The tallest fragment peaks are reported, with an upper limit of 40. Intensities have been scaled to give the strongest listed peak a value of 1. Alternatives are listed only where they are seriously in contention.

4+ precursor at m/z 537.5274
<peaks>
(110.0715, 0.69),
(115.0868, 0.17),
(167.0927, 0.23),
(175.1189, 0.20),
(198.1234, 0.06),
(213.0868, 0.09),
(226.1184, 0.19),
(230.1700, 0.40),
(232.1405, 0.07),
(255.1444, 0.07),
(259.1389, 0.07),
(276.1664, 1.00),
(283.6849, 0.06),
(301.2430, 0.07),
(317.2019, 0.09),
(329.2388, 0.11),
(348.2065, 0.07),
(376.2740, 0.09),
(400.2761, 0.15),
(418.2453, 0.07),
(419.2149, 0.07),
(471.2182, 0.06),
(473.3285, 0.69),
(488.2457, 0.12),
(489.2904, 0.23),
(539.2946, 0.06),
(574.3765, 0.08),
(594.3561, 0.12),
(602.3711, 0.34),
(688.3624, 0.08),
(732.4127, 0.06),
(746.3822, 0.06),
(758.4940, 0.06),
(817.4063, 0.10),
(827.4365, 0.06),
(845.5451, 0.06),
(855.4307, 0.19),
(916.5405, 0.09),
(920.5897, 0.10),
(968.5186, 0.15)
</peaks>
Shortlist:
  [+229.1629]-VAH[+57.0215]TC[+57.0215]LHPQESLPDTR | highly likely, 90%
Modified residues: a TMT 6/10/11-plex tag on the N-terminus, carbamidomethylation on H3 and carbamidomethylation on C5
Monoisotopic mass: 2146.0792 Da
Precursor mass error: +0.6 ppm
Matched intensity: 60%
Bond coverage: 11 of 15
Protein: Cyclin-T1 (CCNT1, O60563)
Precursor neutral mass: 2146.080 Da
Residues the ladder does not order: H7-Q9, S11-L12, P13-D14
Fragment assignments:
<peaks>
(110.0715, 0.69) [immonium H],
(115.0868, 0.17) [none],
(167.0927, 0.23) [none],
(175.1189, 0.20) [y1],
(198.1234, 0.06) [internal PQ-CO],
(213.0868, 0.09) [internal PD],
(226.1184, 0.19) [internal PQ],
(230.1700, 0.40) [whole tag],
(232.1405, 0.07) [none],
(255.1444, 0.07) [none],
(259.1389, 0.07) [y2-NH3],
(276.1664, 1.00) [y2],
(283.6849, 0.06) [none],
(301.2430, 0.07) [a1],
(317.2019, 0.09) [none],
(329.2388, 0.11) [b1],
(348.2065, 0.07) [b4²⁺],
(376.2740, 0.09) [none],
(400.2761, 0.15) [b2],
(418.2453, 0.07) [none],
(419.2149, 0.07) [b5-H2O²⁺],
(471.2182, 0.06) [y4-NH3],
(473.3285, 0.69) [none],
(488.2457, 0.12) [y4],
(489.2904, 0.23) [none],
(539.2946, 0.06) [none],
(574.3765, 0.08) [none],
(594.3561, 0.12) [b3],
(602.3711, 0.34) [none],
(688.3624, 0.08) [y6],
(732.4127, 0.06) [none],
(746.3822, 0.06) [none],
(758.4940, 0.06) [none],
(817.4063, 0.10) [y7],
(827.4365, 0.06) [a5],
(845.5451, 0.06) [none],
(855.4307, 0.19) [b5],
(916.5405, 0.09) [none],
(920.5897, 0.10) [none],
(968.5186, 0.15) [b6]
</peaks>

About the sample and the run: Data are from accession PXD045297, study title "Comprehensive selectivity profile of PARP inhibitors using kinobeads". Taxon: Homo sapiens. Enzymatic digestion was performed using trypsin.